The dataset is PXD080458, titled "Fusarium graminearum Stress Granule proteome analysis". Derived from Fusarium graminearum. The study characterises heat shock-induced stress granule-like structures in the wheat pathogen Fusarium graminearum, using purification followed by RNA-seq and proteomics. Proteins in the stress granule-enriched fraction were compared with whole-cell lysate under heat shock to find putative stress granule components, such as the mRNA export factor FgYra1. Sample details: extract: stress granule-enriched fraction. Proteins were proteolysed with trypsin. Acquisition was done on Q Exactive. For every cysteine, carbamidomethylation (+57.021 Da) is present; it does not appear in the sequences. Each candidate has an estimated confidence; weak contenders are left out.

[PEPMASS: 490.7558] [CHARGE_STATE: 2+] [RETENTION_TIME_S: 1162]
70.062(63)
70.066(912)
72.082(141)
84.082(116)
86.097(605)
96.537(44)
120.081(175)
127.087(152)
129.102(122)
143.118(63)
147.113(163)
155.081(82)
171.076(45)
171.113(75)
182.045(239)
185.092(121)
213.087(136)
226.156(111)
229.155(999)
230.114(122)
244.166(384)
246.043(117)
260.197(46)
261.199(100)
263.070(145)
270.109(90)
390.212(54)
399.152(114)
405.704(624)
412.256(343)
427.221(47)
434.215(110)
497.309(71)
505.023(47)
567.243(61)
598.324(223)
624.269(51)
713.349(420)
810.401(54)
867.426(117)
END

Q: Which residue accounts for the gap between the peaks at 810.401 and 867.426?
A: The observed gap, 57.025, agrees with the residue mass of glycine (G), 57.021.

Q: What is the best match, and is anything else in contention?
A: LGPDGEPAPK (confident)

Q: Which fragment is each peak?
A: imm P = 70.066, imm K-NH3 = 84.082, imm L/I = 86.097, internal GP-CO = 127.087, y1-H2O+ = 129.102, a2+ = 143.118, y1+ = 147.113, internal GP = 155.081, b2+ = 171.113, internal PD-CO = 185.092, internal PD = 213.087, y2-H2O+ = 226.156, y2+ = 244.166, internal GPD = 270.109, internal PDGE = 399.152, y8++ = 405.704, y4+ = 412.256, y9++ = 434.215, internal PDGEPA = 567.243, y6+ = 598.324, y7+ = 713.349, y8+ = 810.401, y9+ = 867.426

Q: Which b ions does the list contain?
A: b2.

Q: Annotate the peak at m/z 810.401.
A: m/z: 810.401 | Ion: y8+ | Description: the last 8 residues (PDGEPAPK), charge 1+

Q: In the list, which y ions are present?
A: y1, y2, y4, y6, y7, y8 and y9.